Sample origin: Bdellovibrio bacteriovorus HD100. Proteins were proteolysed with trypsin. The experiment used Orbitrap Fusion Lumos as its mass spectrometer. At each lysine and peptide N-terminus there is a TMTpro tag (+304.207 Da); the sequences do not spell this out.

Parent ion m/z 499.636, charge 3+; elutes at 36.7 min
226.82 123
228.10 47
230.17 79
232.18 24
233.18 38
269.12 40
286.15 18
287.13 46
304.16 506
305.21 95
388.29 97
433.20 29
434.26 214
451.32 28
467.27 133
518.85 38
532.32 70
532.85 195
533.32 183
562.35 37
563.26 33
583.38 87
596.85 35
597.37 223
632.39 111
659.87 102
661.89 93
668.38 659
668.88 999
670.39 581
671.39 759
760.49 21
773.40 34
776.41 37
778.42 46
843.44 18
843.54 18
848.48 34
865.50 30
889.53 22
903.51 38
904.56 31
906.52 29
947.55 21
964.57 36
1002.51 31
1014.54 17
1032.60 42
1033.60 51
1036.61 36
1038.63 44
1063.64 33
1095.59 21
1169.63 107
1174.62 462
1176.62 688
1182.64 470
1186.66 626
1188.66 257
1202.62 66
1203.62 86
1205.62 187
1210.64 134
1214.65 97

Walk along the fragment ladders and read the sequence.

Precursor record: m/z 499.636 | charge 3+ | neutral mass 1495.886 Da.

y series read C-terminus first; origin at water plus a proton (19.018):
y2 304.16: +285.14 = tentatively E + R, or V + W, order unknown
y3 433.20: +129.04 = E
y4 865.50: +432.30 = K(+304.21)
y5 964.57: +99.07 = V
y6 1063.64: +99.07 = V
Delta (MH+ - last y): 433.25 = E with the terminal +304.21

b ladder from the N-terminus, baseline proton = 1.007:
b1 434.26: +433.25 = E with the terminal +304.21
b2 533.32: +99.06 = V
b3 632.39: +99.07 = V

Sequence with mass gaps: EVVKE{285.14}.

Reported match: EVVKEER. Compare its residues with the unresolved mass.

ER accounts for the 285.14 gap (calc. 285.144).
Its calculated mass is 1495.886 Da, and the precursor gives 1495.886.

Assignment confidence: very high, 99%
Annotation: 286.15 = y2-H2O, 287.13 = y2-NH3, 304.16 = y2, 305.21 = intact tag, 433.20 = y3, 434.26 = b1, 532.32 = y6++, 532.85 = b4++, 533.32 = b2, 597.37 = b5++, 632.39 = b3, 848.48 = y4-NH3, 865.50 = y4, 947.55 = y5-NH3, 964.57 = y5, 1063.64 = y6